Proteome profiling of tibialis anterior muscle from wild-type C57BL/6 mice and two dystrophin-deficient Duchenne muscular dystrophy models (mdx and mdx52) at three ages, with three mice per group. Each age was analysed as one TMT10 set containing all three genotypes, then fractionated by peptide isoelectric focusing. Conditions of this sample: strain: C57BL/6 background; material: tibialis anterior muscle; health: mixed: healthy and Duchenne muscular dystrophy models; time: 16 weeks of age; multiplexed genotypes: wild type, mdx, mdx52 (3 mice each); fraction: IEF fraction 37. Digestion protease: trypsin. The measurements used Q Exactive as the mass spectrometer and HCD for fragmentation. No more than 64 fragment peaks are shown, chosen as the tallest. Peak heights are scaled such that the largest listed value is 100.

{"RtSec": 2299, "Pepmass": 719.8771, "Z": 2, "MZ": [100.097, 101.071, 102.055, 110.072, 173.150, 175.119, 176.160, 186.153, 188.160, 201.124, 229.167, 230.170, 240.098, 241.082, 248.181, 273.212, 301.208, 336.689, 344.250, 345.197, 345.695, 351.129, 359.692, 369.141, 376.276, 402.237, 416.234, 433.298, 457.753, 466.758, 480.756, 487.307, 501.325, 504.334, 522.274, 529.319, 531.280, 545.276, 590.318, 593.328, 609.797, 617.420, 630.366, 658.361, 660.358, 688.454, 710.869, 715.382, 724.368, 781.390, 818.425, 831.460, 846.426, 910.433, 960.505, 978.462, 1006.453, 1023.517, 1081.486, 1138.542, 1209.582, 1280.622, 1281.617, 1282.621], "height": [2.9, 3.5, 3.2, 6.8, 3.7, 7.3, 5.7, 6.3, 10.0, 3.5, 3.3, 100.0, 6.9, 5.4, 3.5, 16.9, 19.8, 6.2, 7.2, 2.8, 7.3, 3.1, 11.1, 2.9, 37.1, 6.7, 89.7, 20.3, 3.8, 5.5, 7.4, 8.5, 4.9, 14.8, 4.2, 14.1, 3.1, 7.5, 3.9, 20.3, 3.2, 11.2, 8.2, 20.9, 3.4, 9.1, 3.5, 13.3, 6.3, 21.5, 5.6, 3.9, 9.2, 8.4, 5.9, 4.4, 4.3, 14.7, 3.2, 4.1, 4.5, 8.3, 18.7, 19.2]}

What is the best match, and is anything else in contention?
[TMT6plex]-ADLEGMC[Carbamidomethyl]GK[TMT6plex] 99%

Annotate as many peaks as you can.
102.055 [imm E] | 230.170 [whole tag] | 273.212 [a(1)] | 301.208 [b(1)] | 376.276 [y(1)] | 416.234 [b(2)] | 433.298 [y(2)] | 501.325 [a(3)] | 529.319 [b(3)] | 593.328 [y(3)] | 630.366 [a(4)] | 658.361 [b(4)] | 710.869 [p-18^2] | 715.382 [b(5)] | 724.368 [y(4)] | 781.390 [y(5)] | 818.425 [a(6)] | 846.426 [b(6)] | 910.433 [y(6)] | 978.462 [a(7)] | 1006.453 [b(7)] | 1023.517 [y(7)] | 1138.542 [y(8)]

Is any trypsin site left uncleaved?
No, none.

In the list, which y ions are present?
y1, y2, y3, y4, y5, y6, y7 and y8.